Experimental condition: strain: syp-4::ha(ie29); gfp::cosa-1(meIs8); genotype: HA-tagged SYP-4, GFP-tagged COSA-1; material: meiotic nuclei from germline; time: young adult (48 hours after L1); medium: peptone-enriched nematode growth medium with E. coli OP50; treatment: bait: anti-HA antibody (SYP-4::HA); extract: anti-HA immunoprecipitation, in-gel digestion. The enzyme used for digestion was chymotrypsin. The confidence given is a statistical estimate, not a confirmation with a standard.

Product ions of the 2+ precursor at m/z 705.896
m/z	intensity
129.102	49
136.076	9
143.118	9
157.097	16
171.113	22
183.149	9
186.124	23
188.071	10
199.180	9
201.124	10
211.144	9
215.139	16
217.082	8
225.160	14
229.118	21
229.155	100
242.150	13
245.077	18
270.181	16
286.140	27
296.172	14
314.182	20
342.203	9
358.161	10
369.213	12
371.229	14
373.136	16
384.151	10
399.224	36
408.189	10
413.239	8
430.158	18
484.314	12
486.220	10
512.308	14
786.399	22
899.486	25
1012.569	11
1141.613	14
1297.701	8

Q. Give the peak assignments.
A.
229.155	y2
786.399	y7
899.486	y8
1012.569	y9
1141.613	y10
1297.701	y12
171.113	b2
270.181	b3
399.224	b4
512.308	b5
211.144	y2-H2O
143.118	a2
371.229	a4
484.314	a5
286.140	internal GVE
314.182	internal QGK
342.203	internal VEL
358.161	internal IDE
373.136	internal DEQ
430.158	internal DEQG
486.220	internal IDEQ

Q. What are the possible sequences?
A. IGVELIDEQGKPL
Match confidence: 99%

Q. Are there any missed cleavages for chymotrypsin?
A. 1 (after L5).